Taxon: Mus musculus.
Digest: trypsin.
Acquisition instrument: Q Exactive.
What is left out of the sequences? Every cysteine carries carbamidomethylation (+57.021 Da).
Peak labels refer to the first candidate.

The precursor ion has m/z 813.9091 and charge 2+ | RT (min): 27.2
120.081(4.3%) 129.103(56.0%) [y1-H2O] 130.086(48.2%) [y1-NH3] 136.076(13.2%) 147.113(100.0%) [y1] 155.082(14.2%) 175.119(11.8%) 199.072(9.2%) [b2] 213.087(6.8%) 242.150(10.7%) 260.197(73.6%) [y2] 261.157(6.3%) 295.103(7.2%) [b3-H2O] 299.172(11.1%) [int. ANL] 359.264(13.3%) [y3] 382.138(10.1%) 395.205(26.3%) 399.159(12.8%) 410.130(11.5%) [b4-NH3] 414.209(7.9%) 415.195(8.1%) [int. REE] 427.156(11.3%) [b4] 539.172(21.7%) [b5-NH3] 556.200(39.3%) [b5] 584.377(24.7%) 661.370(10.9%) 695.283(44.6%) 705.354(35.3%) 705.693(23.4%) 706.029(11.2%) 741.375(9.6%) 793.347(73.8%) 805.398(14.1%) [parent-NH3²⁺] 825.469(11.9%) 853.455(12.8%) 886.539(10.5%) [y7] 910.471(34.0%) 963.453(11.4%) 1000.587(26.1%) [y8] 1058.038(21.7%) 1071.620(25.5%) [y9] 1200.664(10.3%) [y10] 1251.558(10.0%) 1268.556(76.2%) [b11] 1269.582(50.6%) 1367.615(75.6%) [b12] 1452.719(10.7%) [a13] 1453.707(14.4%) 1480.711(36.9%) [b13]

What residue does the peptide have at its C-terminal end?
Lysine (K).

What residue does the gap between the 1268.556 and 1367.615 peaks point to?
The residue matching the gap of 99.059 is valine (V), residue mass 99.068.

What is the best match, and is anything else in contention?
[Gln->pyro-Glu]-QSNNEANLREEVLK
ID confidence: secure, 99%

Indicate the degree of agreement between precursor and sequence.
The calculated m/z comes out at 813.9077, for an error of +1.7 ppm.

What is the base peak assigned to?
m/z 147.113, ion y1, the last residue (K), charge 1+.